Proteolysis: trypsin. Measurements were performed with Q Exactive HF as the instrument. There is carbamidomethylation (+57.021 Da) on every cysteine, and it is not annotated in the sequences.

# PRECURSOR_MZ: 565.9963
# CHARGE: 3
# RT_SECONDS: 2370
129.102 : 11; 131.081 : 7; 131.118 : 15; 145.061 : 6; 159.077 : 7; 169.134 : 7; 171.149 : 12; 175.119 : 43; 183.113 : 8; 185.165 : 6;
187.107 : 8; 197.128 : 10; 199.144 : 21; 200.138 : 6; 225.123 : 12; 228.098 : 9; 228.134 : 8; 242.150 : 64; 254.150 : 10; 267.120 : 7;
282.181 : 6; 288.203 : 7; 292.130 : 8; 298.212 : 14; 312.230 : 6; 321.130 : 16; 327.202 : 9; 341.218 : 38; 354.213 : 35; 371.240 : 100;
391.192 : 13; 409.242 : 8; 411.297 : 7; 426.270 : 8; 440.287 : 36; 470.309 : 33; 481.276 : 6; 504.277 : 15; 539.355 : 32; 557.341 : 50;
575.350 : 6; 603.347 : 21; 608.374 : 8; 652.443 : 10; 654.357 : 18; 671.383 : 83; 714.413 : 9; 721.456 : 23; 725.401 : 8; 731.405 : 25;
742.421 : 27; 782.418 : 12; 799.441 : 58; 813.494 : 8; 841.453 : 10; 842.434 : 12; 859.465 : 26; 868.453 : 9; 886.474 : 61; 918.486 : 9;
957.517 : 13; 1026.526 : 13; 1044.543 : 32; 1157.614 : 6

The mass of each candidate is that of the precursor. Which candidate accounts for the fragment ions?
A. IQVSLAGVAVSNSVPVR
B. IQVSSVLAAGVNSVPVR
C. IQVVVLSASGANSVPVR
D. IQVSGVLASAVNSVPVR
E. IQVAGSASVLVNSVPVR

Answer: C
Count the b and y ions that match: 7 for A, 7 for B, 15 for C, 7 for D and 7 for E.

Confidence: firm, 99%
Fragment annotation:
  175.119 y1
  371.240 y3
  470.309 y4
  557.341 y5
  671.383 y6
  742.421 y7
  799.441 y8
  886.474 y9
  957.517 y10
  1044.543 y11
  242.150 b2
  341.218 b3
  440.287 b4
  539.355 b5
  652.443 b6
  354.213 y3-NH3
  654.357 y6-NH3
  725.401 y7-NH3
  782.418 y8-NH3
  1026.526 y11-H2O
  225.123 b2-NH3
  721.456 b7-H2O
  131.081 internal SA-CO
  145.061 internal SG
  159.077 internal SA
  169.134 internal VP-CO
  171.149 internal VV-CO
  187.107 internal SV
  197.128 internal VP
  199.144 internal VV
  200.138 internal QV-CO
  228.134 internal QV
  298.212 internal VVV
  312.230 internal VVL
  327.202 internal QVV
  411.297 internal VVVL
  426.270 internal QVVV